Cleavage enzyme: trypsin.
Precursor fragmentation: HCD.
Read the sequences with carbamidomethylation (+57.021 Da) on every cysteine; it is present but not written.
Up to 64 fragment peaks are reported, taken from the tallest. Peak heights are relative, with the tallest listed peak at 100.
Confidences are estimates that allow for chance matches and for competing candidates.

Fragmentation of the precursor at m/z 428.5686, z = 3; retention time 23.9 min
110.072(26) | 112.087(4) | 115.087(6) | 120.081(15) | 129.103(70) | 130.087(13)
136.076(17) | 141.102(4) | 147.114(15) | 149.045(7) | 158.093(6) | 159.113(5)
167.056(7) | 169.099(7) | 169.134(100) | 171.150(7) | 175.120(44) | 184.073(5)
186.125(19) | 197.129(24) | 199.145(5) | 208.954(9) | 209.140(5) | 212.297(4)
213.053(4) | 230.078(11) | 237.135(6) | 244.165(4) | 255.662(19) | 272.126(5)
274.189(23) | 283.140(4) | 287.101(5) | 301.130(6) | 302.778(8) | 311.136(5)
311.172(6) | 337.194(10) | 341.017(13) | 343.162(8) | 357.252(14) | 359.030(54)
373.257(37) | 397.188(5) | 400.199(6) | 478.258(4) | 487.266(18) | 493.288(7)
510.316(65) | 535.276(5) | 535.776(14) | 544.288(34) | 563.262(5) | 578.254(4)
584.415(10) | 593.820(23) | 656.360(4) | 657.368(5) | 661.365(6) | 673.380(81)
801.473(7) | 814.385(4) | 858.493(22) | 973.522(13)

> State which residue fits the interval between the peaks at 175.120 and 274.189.
The interval measures 99.069 and matches valine (V), residue mass 99.068.

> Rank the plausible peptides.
{"PVNDGKYHVVR": "99%"}

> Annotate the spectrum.
169.134 a2, 673.380 y5, 510.316 y4, 175.120 y1, 373.257 y3, 544.288 y9^2, 110.072 immonium H, 197.129 b2, 593.820 y10^2, 274.189 y2, 858.493 y7, 255.662 y4^2, 186.125 internal GK, 487.266 y8^2, 136.076 immonium Y, 535.776 y9-NH3^2, 973.522 y8, 230.078 internal ND, 337.194 y5^2, 171.150 internal VV-CO, 493.288 y4-NH3, 801.473 y6, 158.093 y1-NH3, 301.130 internal YH, 237.135 internal HV, 400.199 internal YHV, 311.172 b3, 199.145 internal VV, 209.140 internal HV-CO, 287.101 internal NDG, 112.087 immonium R-NH3, 656.360 y5-NH3, 478.258 y8-H2O^2